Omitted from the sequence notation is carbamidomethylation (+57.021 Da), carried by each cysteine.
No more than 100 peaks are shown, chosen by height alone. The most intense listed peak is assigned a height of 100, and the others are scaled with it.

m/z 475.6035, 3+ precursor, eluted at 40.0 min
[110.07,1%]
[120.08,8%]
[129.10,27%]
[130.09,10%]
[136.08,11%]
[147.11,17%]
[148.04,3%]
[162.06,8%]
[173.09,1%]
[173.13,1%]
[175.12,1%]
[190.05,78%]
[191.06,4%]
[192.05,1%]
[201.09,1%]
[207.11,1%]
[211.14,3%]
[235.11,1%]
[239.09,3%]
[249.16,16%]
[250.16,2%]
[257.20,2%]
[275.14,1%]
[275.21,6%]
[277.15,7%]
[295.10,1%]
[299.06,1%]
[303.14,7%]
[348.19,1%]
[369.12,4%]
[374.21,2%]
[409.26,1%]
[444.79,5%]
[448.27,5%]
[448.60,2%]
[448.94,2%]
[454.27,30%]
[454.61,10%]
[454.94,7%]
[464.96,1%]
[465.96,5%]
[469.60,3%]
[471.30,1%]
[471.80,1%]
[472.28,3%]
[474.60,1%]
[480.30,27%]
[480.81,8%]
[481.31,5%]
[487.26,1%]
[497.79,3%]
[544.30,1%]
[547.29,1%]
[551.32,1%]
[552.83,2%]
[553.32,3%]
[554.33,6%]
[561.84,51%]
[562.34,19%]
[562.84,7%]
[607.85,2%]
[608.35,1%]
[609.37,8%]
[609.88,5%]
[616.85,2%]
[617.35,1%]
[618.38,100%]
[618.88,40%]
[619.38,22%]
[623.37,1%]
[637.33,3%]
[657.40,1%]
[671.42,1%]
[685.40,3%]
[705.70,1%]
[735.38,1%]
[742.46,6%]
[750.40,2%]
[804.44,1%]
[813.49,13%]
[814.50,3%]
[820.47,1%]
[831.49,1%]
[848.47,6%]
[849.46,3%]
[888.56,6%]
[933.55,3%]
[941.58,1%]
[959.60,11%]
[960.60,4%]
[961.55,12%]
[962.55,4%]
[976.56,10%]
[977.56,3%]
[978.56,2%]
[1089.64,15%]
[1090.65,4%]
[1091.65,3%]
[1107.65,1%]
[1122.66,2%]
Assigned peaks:
147.11 → y1+
275.21 → y2+
409.26 → y7++
888.56 → y8+
444.79 → y8++
959.60 → y9+
480.30 → y9++
1122.66 → y10+
561.84 → y10++
618.38 → y11++
190.05 → b1+
303.14 → b2+
129.10 → y1-H2O+
130.09 → y1-NH3+
257.20 → y2-H2O+
941.58 → y9-H2O+
471.30 → y9-H2O++
552.83 → y10-H2O++
553.32 → y10-NH3++
609.37 → y11-H2O++
162.06 → a1+
275.14 → a2+
454.27 → precursor-CH4SO+++
469.60 → precursor-H2O+++
173.09 → int(AT)
207.11 → int(YA-CO)
235.11 → int(YA)
249.16 → int(LY-CO)
277.15 → int(LY)
348.19 → int(LYA)
136.08 → immonium Y
191.06 → b1+ 13C
250.16 → int(LY-CO) 13C
454.61 → precursor-CH4SO+++ 13C
454.94 → precursor-CH4SO+++ 13C2
471.80 → y9-H2O++ 13C
480.81 → y9++ 13C
481.31 → y9++ 13C2
562.34 → y10++ 13C
562.84 → y10++ 13C2
609.88 → y11-H2O++ 13C
618.88 → y11++ 13C
619.38 → y11++ 13C2
960.60 → y9+ 13C
Peptide: [Acetyl]-M[Oxidation]LYAATRATLKK
Confidence in the match: confident, 99%
Not ruled out: none in contention
Calculated monoisotopic mass: 1423.7857 Da
Explained intensity: 76%
Order not fixed by the main ion series: T6-L10

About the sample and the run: Source organism: Homo sapiens. Protease used: trypsin. The spectra were recorded with HCD fragmentation.